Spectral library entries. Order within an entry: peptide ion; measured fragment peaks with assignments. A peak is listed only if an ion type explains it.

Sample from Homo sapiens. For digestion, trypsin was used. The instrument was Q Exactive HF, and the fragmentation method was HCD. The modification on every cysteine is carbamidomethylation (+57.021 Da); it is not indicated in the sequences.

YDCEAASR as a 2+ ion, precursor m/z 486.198
(102.055, 18) [E immonium]
(112.087, 16) [R-NH3 immonium]
(133.043, 140) [C(cam) immonium]
(136.076, 999) [Y immonium]
(158.093, 34) [y_1-NH3+]
(175.119, 130) [y_1+]
(245.125, 19) [y_2-NH3+]
(248.071, 18) [DC-CO internal]
(251.102, 176) [a_2+]
(262.085, 27) [CE-CO internal]
(262.151, 69) [y_2+]
(276.066, 26) [DC internal]
(279.097, 134) [b_2+]
(290.080, 43) [CE internal]
(333.187, 119) [y_3+]
(338.147, 28) [y_6-H2O++]
(347.152, 60) [y_6++]
(361.117, 35) [CEA internal]
(387.199, 19) [y_4-NH3+]
(404.225, 350) [y_4+]
(405.107, 17) [DCE internal]
(439.131, 34) [b_3+]
(533.268, 261) [y_5+]
(675.289, 16) [y_6-H2O+]
(676.275, 22) [y_6-NH3+]
(693.298, 451) [y_6+]
(790.321, 27) [y_7-H2O+]
(808.325, 360) [y_7+]
Reliability: 99%